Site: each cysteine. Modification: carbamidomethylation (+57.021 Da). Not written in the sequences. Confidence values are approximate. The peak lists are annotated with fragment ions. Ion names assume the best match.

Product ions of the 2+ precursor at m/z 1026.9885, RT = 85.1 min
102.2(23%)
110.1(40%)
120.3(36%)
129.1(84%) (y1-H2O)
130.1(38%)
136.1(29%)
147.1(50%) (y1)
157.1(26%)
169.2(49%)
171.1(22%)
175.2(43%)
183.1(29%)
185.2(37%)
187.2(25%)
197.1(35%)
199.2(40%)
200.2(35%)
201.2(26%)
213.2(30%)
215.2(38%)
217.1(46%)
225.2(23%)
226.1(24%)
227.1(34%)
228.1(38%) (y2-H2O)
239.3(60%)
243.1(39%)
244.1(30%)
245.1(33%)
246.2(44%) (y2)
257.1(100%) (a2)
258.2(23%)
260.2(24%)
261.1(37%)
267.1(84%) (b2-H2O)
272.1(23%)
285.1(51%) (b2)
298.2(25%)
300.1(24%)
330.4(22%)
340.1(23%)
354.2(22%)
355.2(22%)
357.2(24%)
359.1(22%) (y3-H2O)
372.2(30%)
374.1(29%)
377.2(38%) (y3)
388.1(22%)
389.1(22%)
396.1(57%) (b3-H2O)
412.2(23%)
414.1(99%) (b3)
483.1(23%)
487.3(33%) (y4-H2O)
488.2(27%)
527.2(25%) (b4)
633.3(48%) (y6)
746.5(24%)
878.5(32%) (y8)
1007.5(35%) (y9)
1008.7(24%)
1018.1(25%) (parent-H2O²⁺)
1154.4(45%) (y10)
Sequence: [Acetyl]-EIELEDKFENMGAQMVK
Probability correct: 0.65
Close rivals: something unlisted (0.35)

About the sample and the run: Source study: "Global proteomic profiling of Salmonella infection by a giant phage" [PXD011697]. Material from Salmonella phage SPN3US was analysed. Recorded for this sample: material: cells; medium: M9CA medium with glucose. Proteolysis: trypsin. The mass spectrometer was Orbitrap Fusion Lumos. Expect fragment mass errors of up to 0.5 m/z.